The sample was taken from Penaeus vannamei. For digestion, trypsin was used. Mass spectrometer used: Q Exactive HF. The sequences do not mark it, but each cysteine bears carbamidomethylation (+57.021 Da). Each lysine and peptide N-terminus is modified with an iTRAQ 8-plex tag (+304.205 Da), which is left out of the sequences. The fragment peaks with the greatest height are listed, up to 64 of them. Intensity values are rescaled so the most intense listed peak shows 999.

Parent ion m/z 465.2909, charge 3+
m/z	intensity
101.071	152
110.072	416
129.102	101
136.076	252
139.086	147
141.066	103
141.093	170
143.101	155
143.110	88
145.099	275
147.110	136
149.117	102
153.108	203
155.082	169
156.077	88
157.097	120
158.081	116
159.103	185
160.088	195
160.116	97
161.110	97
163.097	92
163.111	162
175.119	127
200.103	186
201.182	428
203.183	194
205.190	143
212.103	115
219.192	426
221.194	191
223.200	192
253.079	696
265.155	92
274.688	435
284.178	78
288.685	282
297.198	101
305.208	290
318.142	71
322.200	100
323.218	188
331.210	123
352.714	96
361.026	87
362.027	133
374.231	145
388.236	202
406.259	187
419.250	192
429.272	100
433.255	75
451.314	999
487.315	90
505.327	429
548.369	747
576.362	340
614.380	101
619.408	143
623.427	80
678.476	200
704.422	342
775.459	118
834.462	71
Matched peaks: 451.314: y1+, 548.369: y2+, 274.688: y2++, 619.408: y3+, 406.259: b1+, 505.327: b2+, 576.362: b3+, 704.422: b4+, 775.459: b5+, 487.315: b2-H2O+, 101.071: imm(Q)
Candidates, best first: {"TVAQAAPK": "99%"}
Mods: only the fixed ones
Molecular formula: C48[13C]14H108N16[15N]2O17
Matched intensity: 31%
Bonds covered: 7 of 7
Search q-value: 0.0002
Source protein: BTB domain-containing protein (C7M84_017775, A0A3R7T196)
Residues whose order the peaks leave open: none